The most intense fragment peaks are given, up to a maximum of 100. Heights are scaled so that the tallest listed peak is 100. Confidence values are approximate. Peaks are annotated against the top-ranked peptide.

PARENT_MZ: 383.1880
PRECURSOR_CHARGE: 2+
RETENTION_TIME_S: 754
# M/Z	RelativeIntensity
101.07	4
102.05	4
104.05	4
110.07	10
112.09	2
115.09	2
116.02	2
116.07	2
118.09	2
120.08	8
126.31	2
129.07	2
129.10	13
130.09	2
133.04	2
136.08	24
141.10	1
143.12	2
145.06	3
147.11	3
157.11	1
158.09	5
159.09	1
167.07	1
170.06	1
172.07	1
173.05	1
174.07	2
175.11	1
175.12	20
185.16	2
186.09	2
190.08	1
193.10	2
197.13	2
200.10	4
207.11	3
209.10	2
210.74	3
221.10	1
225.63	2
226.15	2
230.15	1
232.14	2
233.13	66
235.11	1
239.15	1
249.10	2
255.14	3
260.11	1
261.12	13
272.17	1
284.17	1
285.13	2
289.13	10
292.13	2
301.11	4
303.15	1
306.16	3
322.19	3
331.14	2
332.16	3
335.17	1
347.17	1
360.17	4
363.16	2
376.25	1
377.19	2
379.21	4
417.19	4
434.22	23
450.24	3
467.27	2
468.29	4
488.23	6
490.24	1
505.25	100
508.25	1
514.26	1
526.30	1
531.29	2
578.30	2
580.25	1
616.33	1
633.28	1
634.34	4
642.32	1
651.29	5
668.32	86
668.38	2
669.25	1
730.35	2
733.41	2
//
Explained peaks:
- y1 +R, 175.12
- y2 +M, 306.16
- y3 +A, 377.19
- y4 +G, 434.22
- y5 +A, 505.25
- y6 +Y, 668.32
- b2 +PY, 261.12
- b3 +A, 332.16
- y1-H2O, 157.11
- y1-NH3, 158.09
- y2-NH3, 289.13
- y3-NH3, 360.17
- y4-NH3, 417.19
- y5-NH3, 488.23
- y6-NH3, 651.29
- a2, 233.13
- internal AG-CO, 101.07
- internal AG, 129.07
- internal AGA, 200.10
- internal YA-CO, 207.11
- internal YA, 235.11
- internal GAM, 260.11
- internal YAG, 292.13
- internal AGAM, 331.14
- internal YAGA, 363.16
- immonium M, 104.05
- immonium R-NH3, 112.09
- immonium Y, 136.08
Proposed sequence: PYAGAMR
Assignment confidence: 0.99
PTMs: none
Calculated monoisotopic mass: 764.3639 Da
Matched intensity: 73%
From protein: Betaine--homocysteine S-methyltransferase 1-like isoform X1 (LOC116297504, A0A6P8I1E8)
Observed mass: 764.361 Da
Residues the ladder does not order: none

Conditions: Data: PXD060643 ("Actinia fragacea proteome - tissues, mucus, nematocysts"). Source organism: Actinia fragacea. Proteome survey of the sea anemone Actinia fragacea, comparing the venomous nematocyst extract with four tissues (acrorhagi, tentacles, mesenteric filaments, column) and mucus secretion. Nematocysts were isolated from pooled tentacles of specimen batches, and tissues and mucus were dissected from three specimens, to catalogue toxins, antimicrobial peptides and other bioactive proteins. Sample details: extract: SDT buffer protein extract, trypsin digest. The proteins underwent trypsin digestion. Spectra were recorded on Q Exactive HF using HCD fragmentation.